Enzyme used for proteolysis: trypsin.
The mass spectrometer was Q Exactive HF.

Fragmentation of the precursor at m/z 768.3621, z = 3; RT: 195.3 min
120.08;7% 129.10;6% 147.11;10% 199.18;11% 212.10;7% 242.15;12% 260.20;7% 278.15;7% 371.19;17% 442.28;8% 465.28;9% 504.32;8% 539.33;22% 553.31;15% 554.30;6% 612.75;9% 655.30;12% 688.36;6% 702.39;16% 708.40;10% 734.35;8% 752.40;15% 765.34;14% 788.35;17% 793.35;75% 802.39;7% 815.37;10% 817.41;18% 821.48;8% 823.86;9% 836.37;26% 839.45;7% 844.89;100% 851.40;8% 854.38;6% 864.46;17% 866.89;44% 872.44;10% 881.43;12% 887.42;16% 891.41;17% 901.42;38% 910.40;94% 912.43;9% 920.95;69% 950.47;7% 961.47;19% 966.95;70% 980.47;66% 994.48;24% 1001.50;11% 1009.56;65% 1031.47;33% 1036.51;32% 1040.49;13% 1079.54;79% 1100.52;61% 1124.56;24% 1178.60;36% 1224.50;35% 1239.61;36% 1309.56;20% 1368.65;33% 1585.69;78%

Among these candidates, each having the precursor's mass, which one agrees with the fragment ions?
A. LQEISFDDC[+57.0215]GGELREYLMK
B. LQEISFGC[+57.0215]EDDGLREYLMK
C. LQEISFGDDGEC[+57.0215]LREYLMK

Choice B, LQEISFGC[+57.0215]EDDGLREYLMK. How many b and y ions does each candidate match? 12 for A, 15 for B and 12 for C.

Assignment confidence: 99%
Peak assignments: {"immonium F": 120.08, "y1-H2O": 129.10, "y1": 147.11, "b2": 242.15, "y2": 278.15, "b3": 371.19, "y4": 554.30, "y13++": 793.35, "y6": 839.45, "y14++": 866.89, "y15++": 910.40, "y16++": 966.95, "y8": 1009.56, "y17++": 1031.47, "y10": 1239.61, "y11": 1368.65, "y13": 1585.69}